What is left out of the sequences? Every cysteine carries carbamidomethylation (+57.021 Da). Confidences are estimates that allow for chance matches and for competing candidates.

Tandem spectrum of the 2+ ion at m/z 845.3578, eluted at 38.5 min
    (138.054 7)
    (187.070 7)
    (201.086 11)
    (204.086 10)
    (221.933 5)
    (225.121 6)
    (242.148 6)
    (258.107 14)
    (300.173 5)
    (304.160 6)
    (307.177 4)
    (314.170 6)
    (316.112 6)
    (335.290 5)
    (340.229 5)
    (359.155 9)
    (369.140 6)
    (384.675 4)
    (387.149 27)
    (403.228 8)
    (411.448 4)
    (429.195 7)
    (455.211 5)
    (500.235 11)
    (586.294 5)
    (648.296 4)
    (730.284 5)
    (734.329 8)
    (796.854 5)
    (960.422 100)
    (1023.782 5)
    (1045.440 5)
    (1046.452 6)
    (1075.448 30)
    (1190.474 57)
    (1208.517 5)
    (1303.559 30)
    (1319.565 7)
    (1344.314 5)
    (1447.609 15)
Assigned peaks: b2+ (187.070) | int AE (201.086) | b3+ (258.107) | y2+ (304.160) | int AEL (314.170) | int DAE (316.112) | a4+ (359.155) | b4-H2O+ (369.140) | b4+ (387.149) | y3+ (403.228) | int DAEL (429.195) | b5+ (500.235) | b7+ (730.284) | y6+ (734.329) | y8+ (960.422) | y9+ (1075.448) | y10+ (1190.474) | y11+ (1303.559)
ID: ADAELDDPESEDVER (99%)
Modifications: none | Elemental formula: C67H104N18O33 | Mass error: -0.2 ppm | Intensity explained: 73% | Backbone bonds with an ion: 9 of 14 | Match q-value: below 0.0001 | Species: Homo sapiens | Observed mass: 1688.701 Da | Order not shown by the fragments: A1-D2, P8-E9, S10-D12, E14-R15

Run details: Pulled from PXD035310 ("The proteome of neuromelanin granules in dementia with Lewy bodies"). In terms of species, the sample is from Homo sapiens. Proteins were digested with trypsin. Tandem mass spectra were obtained on Orbitrap Fusion Lumos by means of HCD fragmentation.